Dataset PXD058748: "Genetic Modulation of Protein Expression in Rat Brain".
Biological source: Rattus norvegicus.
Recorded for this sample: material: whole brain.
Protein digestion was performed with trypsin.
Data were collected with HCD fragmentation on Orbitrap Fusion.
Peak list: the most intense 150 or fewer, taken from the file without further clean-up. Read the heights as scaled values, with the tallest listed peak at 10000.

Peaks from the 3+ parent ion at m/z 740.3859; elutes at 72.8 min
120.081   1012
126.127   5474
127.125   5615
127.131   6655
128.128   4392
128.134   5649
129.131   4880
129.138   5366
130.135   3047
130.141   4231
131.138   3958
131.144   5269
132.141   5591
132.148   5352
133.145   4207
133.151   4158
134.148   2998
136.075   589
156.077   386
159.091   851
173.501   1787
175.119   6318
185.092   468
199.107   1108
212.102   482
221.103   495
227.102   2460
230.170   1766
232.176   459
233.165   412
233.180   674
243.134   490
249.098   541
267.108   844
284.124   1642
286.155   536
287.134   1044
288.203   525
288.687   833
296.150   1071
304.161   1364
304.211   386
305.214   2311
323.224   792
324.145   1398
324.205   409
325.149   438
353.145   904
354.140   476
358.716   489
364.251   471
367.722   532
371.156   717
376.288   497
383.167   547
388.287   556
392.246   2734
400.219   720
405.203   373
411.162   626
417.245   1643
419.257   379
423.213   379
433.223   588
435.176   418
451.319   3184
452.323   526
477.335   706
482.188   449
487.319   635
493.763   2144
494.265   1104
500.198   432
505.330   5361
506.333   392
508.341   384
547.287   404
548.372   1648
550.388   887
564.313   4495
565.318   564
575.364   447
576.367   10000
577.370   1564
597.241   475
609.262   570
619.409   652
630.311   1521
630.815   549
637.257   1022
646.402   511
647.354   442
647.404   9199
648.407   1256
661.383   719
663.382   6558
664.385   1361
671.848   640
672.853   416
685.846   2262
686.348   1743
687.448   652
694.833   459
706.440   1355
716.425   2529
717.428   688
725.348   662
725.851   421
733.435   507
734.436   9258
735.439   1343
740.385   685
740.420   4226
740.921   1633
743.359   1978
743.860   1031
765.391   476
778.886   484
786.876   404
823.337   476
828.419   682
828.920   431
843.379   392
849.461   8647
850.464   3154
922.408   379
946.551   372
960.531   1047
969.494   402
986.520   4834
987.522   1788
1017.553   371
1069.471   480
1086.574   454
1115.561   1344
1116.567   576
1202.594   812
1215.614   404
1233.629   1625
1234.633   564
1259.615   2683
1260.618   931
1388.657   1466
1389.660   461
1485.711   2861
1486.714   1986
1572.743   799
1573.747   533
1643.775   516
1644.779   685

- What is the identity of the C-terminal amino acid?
  Arginine (R)

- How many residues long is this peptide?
  Peptide length = 17 residues.

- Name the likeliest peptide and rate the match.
  [+304.2071]-SLAASPEGSEHWVFIER, near certain

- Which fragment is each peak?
  175.12 is y1 +R, 304.16 is y2 +E, 417.25 is y3 +I, 564.31 is y4 +F, 663.38 is y5 +V, 849.46 is y6 +W, 986.52 is y7 +H, 493.76 is y7²⁺, 1115.56 is y8 +E, 1202.59 is y9 +S, 1259.62 is y10 +G, 630.31 is y10²⁺, 1388.66 is y11 +E, 694.83 is y11²⁺, 1485.71 is y12 +P, 743.36 is y12²⁺, 1572.74 is y13 +S, 786.88 is y13²⁺, 1643.78 is y14 +A, 392.25 is b1 +[+304.2071]-S, 505.33 is b2 +L, 576.37 is b3 +A, 647.40 is b4 +A, 734.44 is b5 +S, 960.53 is b7 +PE, 1017.55 is b8 +G, 1233.63 is b10 +SE, 685.85 is b11²⁺ +H, 778.89 is b12²⁺ +W, 828.42 is b13²⁺ +V, 287.13 is y2-NH3, 400.22 is y3-NH3, 547.29 is y4-NH3, 969.49 is y7-NH3, 487.32 is b2-H2O, 716.43 is b5-H2O, 1086.57 is b9-H2O, 1215.61 is b10-H2O, 364.25 is a1, 477.34 is a2, 548.37 is a3, 619.41 is a4, 706.44 is a5, 740.39 is parent³⁺, 185.09 is internal-SP, 199.11 is internal-PE-CO, 227.10 is internal-PE, 243.13 is internal-IE, 249.10 is internal-EH-H2O, 267.11 is internal-EH, 284.12 is internal-PEG, 286.16 is internal-WV, 296.15 is internal-HW-CO, 324.15 is internal-HW, 354.14 is internal-SEH, 371.16 is internal-SPEG, 411.16 is internal-GSEH, 423.21 is internal-HWV, 433.22 is internal-WVF, 500.20 is internal-PEGSE, 637.26 is internal-PEGSEH, 120.08 is immonium F, 159.09 is immonium W, 305.21 is intact tag, 126.13 is reporter ion, 127.13 is reporter ion, 127.13 is reporter ion, 128.13 is reporter ion, 128.13 is reporter ion, 129.13 is reporter ion, 129.14 is reporter ion, 130.14 is reporter ion, 130.14 is reporter ion, 131.14 is reporter ion, 131.14 is reporter ion, 132.14 is reporter ion, 132.15 is reporter ion, 133.15 is reporter ion, 133.15 is reporter ion, 134.15 is reporter ion, 325.15 is internal-HW iso1, 494.27 is y7²⁺ iso1, 506.33 is b2 iso1, 565.32 is y4 iso1, 577.37 is b3 iso1, 630.82 is y10²⁺ iso1, 648.41 is b4 iso1, 664.39 is y5 iso1, 686.35 is b11²⁺ iso1, 717.43 is b5-H2O iso1, 735.44 is b5 iso1, 743.86 is y12²⁺ iso1, 828.92 is b13²⁺ iso1, 850.46 is y6 iso1, 987.52 is y7 iso1, 1116.57 is y8 iso1, 1234.63 is b10 iso1, 1260.62 is y10 iso1, 1389.66 is y11 iso1, 1486.71 is y12 iso1, 1573.75 is y13 iso1, 1644.78 is y14 iso1

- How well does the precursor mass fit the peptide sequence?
  That is an error of +0.7 ppm, since the calculated m/z is 740.3854.

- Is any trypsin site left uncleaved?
  Zero.

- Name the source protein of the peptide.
  Isoform L of Band 4.1-like protein 1 (Epb41l1, Q9WTP0-2), residues 583 to 599 (shared; other genes: 1).

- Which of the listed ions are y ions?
  y1, y2, y3, y4, y5, y6, y7, y8, y9, y10, y11, y12, y13 and y14.